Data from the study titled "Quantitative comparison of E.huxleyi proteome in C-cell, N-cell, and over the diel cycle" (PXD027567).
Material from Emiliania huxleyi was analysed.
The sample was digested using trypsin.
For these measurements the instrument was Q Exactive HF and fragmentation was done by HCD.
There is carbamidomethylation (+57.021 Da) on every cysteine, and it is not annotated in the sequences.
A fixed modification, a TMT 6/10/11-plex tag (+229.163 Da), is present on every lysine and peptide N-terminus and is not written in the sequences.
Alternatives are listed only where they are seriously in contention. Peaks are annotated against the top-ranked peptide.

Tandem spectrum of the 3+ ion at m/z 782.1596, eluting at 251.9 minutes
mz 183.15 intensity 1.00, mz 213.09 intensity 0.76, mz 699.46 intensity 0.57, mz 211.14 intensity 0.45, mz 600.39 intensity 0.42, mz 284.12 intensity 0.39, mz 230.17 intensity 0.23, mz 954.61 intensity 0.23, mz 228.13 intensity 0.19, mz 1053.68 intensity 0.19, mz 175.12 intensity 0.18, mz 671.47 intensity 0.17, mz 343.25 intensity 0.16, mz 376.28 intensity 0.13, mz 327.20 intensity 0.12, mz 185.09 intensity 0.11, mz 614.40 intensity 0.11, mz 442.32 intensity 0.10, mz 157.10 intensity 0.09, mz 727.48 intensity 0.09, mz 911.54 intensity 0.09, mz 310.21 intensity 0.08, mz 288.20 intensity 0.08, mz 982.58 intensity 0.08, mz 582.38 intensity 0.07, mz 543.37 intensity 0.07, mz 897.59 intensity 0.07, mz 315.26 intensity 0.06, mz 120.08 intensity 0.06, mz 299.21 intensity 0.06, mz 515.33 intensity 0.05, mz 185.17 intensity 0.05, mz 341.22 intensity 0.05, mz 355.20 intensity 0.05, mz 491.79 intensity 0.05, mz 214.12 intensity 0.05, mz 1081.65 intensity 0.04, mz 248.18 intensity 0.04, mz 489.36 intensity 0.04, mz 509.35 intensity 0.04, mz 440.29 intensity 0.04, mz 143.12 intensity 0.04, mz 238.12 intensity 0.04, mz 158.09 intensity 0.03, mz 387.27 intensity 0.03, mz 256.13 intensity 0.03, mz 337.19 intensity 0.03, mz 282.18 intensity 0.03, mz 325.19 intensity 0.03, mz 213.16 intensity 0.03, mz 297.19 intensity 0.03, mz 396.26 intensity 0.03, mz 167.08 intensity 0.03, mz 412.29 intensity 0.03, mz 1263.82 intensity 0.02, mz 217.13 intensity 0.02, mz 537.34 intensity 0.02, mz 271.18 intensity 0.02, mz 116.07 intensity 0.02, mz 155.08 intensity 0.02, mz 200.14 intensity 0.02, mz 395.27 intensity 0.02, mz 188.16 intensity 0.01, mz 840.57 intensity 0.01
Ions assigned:
158.09 → y1-NH3+
175.12 → y1+
214.12 → VGG internal
228.13 → GGL internal
230.17 → intact tag
271.18 → y2-NH3+
284.12 → PDA internal
288.20 → y2+
310.21 → VPI internal
315.26 → a1+
327.20 → VQV internal
341.22 → IVQ internal
343.25 → b1+
355.20 → TGVP internal
387.27 → y3+
440.29 → IVQV internal
442.32 → b2+
515.33 → y4+
537.34 → PIVGGL internal
543.37 → b3+
582.38 → b4-H2O+
600.39 → b4+
614.40 → y5+
671.47 → a5+
699.46 → b5+
727.48 → y6+
840.57 → y7+
897.59 → y8+
911.54 → b7+
954.61 → y9+
982.58 → b8+
1053.68 → y10+
1081.65 → b9+
1263.82 → y12+
Sequence: IVTGVPDAVPIVGGLIVQVLR
Chance of being right: 0.99
Modified residues: only the fixed ones
Calculated mass: 2343.4456 Da
Error: +4.8 ppm
Backbone bonds with an ion: 18 of 20
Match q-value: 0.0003
Taxon: Emiliania huxleyi
Measured neutral mass: 2343.457 Da
Stretches of unproven order: P6-D7, P10-I11